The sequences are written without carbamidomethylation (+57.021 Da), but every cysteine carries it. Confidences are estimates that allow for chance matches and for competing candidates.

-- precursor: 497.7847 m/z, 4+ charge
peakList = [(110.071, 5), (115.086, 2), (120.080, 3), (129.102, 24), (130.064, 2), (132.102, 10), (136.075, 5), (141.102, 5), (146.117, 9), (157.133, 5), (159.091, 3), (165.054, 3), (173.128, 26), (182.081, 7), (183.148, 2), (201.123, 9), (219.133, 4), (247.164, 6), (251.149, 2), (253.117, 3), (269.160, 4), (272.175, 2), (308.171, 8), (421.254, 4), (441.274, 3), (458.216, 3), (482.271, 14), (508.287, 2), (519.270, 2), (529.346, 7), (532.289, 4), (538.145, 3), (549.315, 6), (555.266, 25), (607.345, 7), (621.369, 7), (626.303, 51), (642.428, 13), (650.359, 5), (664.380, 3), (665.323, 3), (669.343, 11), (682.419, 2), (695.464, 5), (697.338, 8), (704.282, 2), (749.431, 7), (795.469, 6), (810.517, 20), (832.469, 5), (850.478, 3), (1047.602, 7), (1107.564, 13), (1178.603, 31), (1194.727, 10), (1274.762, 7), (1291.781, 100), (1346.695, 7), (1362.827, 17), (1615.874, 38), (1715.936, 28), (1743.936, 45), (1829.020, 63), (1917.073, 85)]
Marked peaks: y1 +L = 132.102, y4 +RQL = 529.346, y5 +L = 642.428, y7 +PA = 810.517, y10 +LRD = 1194.727, y11 +P = 1291.781, y12 +A = 1362.827, y14²⁺ +WD = 832.469, y15³⁺ +R = 607.345, y16 +P = 1917.073, b5 = 626.303, b6 +A = 697.338, b9²⁺ +PLR = 532.289, b10 +D = 1178.603, b12 +PA = 1346.695, b14 +LR = 1615.874, b15 +Q = 1743.936, y11-NH3 = 1274.762, b3-NH3 = 308.171, a2 = 141.102, a6 = 669.343, a15 = 1715.936, internal RWD = 458.216, internal PLRD = 482.271, internal PRWD = 555.266, internal PLRDPA = 650.359, W immonium = 159.091
Sequence: APRWDAPLRDPALRQLL (prob. 0.99)
Modified residues: none | Share of listed intensity explained: 68% | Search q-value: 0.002 | Order taken from the database: W4-D5, L8-R9, P11-A12

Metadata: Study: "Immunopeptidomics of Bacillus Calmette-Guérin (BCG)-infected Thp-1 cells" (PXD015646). Conditions of this sample: organism: Homo sapiens infected with Mycobacterium bovis BCG; strain: THP-1; material: macrophage-like cells (PMA-differentiated); treatment: infection with BCG-GFP; extract: HLA class I-bound peptides (W6/32 immunoprecipitation); fraction: pooled even HPLC fractions. There was no protease digestion in this experiment. Instrument for these spectra: Orbitrap Fusion Lumos.